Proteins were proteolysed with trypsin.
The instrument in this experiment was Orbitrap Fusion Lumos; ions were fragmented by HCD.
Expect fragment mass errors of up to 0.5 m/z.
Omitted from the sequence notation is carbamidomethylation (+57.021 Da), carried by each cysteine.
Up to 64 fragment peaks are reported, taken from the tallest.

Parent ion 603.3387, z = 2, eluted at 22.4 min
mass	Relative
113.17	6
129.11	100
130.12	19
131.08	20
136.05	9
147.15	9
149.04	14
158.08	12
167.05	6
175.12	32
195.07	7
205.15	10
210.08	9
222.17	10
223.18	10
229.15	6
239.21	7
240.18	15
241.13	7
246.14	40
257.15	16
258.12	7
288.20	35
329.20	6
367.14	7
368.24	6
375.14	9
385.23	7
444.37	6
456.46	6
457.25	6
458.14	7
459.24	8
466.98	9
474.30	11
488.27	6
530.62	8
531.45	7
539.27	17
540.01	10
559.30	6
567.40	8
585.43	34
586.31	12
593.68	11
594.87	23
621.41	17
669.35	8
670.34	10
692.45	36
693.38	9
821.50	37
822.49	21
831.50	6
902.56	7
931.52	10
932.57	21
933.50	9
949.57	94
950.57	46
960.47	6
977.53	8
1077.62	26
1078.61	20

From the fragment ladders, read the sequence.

Given a precursor m/z of 603.3387 and a charge of 2+, the neutral mass equals 1204.663 Da.

y series read C-terminus first; origin at water plus a proton (19.018):
y1 175.12: +156.10 = R
y2 246.14: +71.02 = A
y3 375.14: +129.00 = E
y4 474.30: +99.16 = V
y5 621.41: +147.11 = F
y6 692.45: +71.04 = A
y7 821.50: +129.05 = E
y8 949.57: +128.07 = K/Q
y9 1077.62: +128.05 = K/Q
Remaining mass between the last y ion and MH+: 128.05 = K/Q

Starting from a proton (1.007), the b series reads from the N-terminus:
b2 257.15: +256.14 = perhaps K/Q + K/Q
b3 385.23: +128.08 = K/Q
b5 585.43: +200.20 = a gap, perhaps A + E, or L/I + S, or T + V
b7 831.50: +246.07 = a gap, perhaps D + M, or F + V, or M(+15.99) + V
b8 960.47: +128.97 = E
(MH+ - H2O) less the final b ion: 227.19 = a gap, perhaps A + R, or K/Q + V, or L/I + N

Record: peptide KKQEAFVEAR, matched; mass 1204.656 Da, calculated. Note that the steps do not separate K from Q.

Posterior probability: 99%
Matched peaks:
158.08: y1-17
175.12: y1
239.21: b2-18
240.18: b2-17
246.14: y2
257.15: b2
375.14: y3
385.23: b3
456.46: y4-18
474.30: y4
539.27: y9(2+)
567.40: b5-18
585.43: b5
586.31: b5 isotope
621.41: y5
692.45: y6
693.38: y6 isotope
821.50: y7
822.49: y7 isotope
831.50: b7
931.52: y8-18
932.57: a8 or y8-17
949.57: y8
950.57: y8 isotope
960.47: b8
1077.62: y9
1078.61: y9 isotope